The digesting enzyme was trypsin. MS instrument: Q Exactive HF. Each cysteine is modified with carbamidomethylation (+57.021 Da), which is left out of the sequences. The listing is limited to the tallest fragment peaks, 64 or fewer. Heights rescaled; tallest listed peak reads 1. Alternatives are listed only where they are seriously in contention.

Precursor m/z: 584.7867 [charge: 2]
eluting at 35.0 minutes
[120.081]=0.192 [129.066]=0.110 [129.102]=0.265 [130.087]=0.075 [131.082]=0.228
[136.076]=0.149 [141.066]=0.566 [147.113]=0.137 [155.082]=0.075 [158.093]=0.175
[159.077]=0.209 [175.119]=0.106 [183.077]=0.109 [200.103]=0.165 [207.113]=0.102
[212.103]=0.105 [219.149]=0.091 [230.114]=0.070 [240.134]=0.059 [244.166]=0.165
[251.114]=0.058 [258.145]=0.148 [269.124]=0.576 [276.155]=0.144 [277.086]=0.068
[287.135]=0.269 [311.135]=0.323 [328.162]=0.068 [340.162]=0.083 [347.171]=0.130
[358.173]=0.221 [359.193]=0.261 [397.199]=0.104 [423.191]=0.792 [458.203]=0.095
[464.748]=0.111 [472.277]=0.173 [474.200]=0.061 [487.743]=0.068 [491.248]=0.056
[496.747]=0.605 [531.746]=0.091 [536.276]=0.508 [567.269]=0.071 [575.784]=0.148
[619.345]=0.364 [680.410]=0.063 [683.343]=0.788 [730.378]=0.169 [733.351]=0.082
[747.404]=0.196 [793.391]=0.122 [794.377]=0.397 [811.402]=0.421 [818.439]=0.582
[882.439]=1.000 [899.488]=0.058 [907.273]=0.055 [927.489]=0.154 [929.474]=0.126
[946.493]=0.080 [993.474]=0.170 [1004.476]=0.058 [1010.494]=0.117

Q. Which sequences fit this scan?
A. GTQAQFIM(+15.99)EK
Confidence: very high

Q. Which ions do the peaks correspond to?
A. imm F at 120.081 | y1-H2O at 129.102 | y1-NH3 at 130.087 | a2 at 131.082 | b2-H2O at 141.066 | y1 at 147.113 | b2 at 159.077 | internal QA at 200.103 | internal TQ-H2O at 212.103 | internal TQ at 230.114 | y2-H2O at 258.145 | b3-H2O at 269.124 | y2 at 276.155 | internal M(+15.99)E at 277.086 | b3 at 287.135 | internal QAQ at 328.162 | b4-H2O at 340.162 | internal AQF at 347.171 | b4 at 358.173 | y3-CH4SO at 359.193 | y6-H2O^2 at 397.199 | y3 at 423.191 | y4-CH4SO at 472.277 | y8-H2O^2 at 496.747 | y4 at 536.276 | p-H2O^2 at 575.784 | y5-CH4SO at 619.345 | y5 at 683.343 | y6-CH4SO at 747.404 | y6-H2O at 793.391 | y6-NH3 at 794.377 | y6 at 811.402 | y7-CH4SO at 818.439 | y7 at 882.439 | y8-NH3 at 993.474 | y8 at 1010.494

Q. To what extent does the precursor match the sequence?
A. The calculated m/z comes out at 584.7870, for an error of -0.5 ppm.